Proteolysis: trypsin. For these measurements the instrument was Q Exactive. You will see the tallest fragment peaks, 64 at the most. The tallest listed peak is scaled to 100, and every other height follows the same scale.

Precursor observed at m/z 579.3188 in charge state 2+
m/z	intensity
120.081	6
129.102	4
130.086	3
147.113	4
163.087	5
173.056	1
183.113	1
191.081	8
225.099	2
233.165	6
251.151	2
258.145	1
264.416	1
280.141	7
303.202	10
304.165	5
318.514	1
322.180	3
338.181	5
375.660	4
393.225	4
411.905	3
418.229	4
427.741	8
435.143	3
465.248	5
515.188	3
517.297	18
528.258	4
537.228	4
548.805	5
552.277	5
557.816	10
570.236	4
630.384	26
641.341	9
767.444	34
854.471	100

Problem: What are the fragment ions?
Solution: [(147.113, "y1"), (303.202, "y3"), (418.229, "y4"), (517.297, "y5"), (630.384, "y6"), (767.444, "y7"), (854.471, "y8"), (427.741, "y8^2"), (191.081, "b1"), (304.165, "b2"), (528.258, "b4"), (641.341, "b5"), (129.102, "y1-18"), (130.086, "y1-17"), (163.087, "a1"), (173.056, "int. DG"), (225.099, "int. SH"), (251.151, "int. HL"), (338.181, "int. LSH"), (465.248, "int. HLVD"), (120.081, "immonium F")]

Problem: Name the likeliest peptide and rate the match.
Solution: [Carbamyl]-FLSHLVDGVK (probable, 85%)

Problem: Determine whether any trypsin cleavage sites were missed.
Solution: Missed cleavages: none.